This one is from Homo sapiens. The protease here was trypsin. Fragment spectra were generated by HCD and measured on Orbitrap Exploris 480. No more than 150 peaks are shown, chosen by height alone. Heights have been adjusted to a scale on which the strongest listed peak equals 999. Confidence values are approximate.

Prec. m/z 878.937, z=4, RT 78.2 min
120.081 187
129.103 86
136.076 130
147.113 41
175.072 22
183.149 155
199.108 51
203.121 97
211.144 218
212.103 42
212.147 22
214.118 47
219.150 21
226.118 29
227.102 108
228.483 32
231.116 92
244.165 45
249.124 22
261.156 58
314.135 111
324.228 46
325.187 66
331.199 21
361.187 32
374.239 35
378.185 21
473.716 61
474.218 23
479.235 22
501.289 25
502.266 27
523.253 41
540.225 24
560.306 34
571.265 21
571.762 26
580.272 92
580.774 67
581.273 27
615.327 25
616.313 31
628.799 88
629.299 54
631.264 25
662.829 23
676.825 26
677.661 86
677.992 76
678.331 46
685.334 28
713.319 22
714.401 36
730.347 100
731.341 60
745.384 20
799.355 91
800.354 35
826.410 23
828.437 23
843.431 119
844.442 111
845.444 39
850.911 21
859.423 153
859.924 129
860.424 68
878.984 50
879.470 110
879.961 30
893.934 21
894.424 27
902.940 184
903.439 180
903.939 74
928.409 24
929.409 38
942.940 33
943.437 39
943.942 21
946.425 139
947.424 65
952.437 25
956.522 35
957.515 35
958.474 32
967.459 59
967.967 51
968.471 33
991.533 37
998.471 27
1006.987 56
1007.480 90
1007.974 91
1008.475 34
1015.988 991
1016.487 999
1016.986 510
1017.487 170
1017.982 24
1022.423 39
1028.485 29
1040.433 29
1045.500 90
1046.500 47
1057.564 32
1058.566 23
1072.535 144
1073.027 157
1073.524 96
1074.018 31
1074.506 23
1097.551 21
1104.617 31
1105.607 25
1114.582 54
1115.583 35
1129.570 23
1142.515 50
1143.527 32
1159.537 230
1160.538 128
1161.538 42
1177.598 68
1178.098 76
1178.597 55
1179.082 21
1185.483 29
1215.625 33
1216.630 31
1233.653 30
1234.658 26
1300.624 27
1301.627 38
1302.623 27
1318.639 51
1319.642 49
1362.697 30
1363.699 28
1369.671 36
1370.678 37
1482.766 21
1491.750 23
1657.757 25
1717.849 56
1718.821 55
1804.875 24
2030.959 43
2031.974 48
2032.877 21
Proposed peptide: DSENKGPAFVNPLIPESPEEEELFRQGELNK
Estimated confidence: 0.99
Modified residues: none | Monoisotopic mass: 3511.7107 Da | Share of listed intensity explained: 77% | Backbone bonds with an ion: 20 of 30 | Protein's organism: Homo sapiens | Precursor neutral mass: 3511.719 Da | Order not shown by the fragments: D1-G6, P7-A8, P18-E19, F24-Q26, G27-E28
Fragment matches:
* 120.08 = imm. F
* 129.10 = y1-H2O
* 147.11 = y1
* 175.07 = a2
* 183.15 = int. PL-CO
* 199.11 = int. PE-CO
* 211.14 = int. PL
* 212.10 = int. NP
* 212.15 = int. PL+i
* 214.12 = int. VN
* 226.12 = int. GPA
* 227.10 = int. PE
* 261.16 = y2
* 314.14 = int. PES
* 324.23 = int. PLI
* 325.19 = int. NPL
* 361.19 = int. FVN
* 374.24 = y3
* 473.72 = b9^2
* 474.22 = b9^2+i
* 523.25 = b10^2
* 560.31 = y5
* 571.27 = b11-H2O^2
* 571.76 = b11-NH3^2
* 580.27 = b11^2
* 580.77 = b11^2+i
* 581.27 = b11^2+2i
* 628.80 = b12^2
* 629.30 = b12^2+i
* 631.26 = b6
* 676.83 = b13-NH3^2
* 677.66 = y17^3
* 677.99 = y17^3+i
* 678.33 = y17^3+2i
* 685.33 = b13^2
* 799.36 = b8
* 800.35 = b8+i
* 850.91 = y14-NH3^2
* 859.42 = y14^2
* 859.92 = y14^2+i
* 860.42 = y14^2+2i
* 893.93 = y15-H2O^2
* 894.42 = y15-NH3^2
* 902.94 = y15^2
* 903.44 = y15^2+i
* 903.94 = y15^2+2i
* 928.41 = b9-H2O
* 929.41 = b9-NH3
* 946.43 = b9
* 947.42 = b9+i
* 967.46 = y16^2
* 967.97 = y16^2+i
* 968.47 = y16^2+2i
* 991.53 = y8
* 1006.99 = y17-H2O^2
* 1007.48 = y17-NH3^2
* 1007.97 = y17-NH3^2+i
* 1008.48 = y17-NH3^2+2i
* 1015.99 = y17^2
* 1016.49 = y17^2+i
* 1016.99 = y17^2+2i
* 1017.49 = y17^2+3i
* 1045.50 = b10
* 1046.50 = b10+i
* 1072.54 = y18^2
* 1073.03 = y18^2+i
* 1073.52 = y18^2+2i
* 1074.02 = y18^2+3i
* 1104.62 = y9
* 1142.52 = b11-NH3
* 1143.53 = b11-NH3+i
* 1159.54 = b11
* 1160.54 = b11+i
* 1161.54 = b11+2i
* 1177.60 = y20^2
* 1178.10 = y20^2+i
* 1178.60 = y20^2+2i
* 1233.65 = y10
* 1234.66 = y10+i
* 1362.70 = y11
* 1363.70 = y11+i
* 1369.67 = b13
* 1370.68 = b13+i
* 1482.77 = b14
* 1491.75 = y12
* 1717.85 = y14
* 1804.88 = y15
* 2030.96 = y17
* 2031.97 = y17+i